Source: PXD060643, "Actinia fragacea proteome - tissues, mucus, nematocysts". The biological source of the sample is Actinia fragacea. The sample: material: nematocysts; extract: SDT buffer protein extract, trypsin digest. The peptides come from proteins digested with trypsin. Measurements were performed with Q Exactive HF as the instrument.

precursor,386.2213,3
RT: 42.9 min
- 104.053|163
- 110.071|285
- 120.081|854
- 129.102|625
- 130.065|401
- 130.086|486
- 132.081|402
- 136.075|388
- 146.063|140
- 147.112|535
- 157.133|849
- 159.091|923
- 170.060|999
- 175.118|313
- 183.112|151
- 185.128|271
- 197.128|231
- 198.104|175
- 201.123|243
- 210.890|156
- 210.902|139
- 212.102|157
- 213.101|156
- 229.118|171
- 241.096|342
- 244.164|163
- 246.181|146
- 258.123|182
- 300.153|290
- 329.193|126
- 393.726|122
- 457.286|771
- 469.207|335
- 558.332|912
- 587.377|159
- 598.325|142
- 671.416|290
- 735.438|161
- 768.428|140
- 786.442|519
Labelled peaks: 129.102 (y1-H2O); 130.086 (y1-NH3); 147.112 (y1); 159.091 (imm. W); 244.164 (y2); 258.123 (b2); 300.153 (int. AID); 393.726 (y7(2+)); 457.286 (y4); 558.332 (y5); 671.416 (y6); 768.428 (y7-H2O); 786.442 (y7)
Rank 1: WAIDLTGRPK
Assignment confidence: 0.99
Molecular formula: C53H85N15O14
Monoisotopic mass: 1155.6400 Da
Share of listed intensity explained: 43%
Cleavages seen: 7 of 9
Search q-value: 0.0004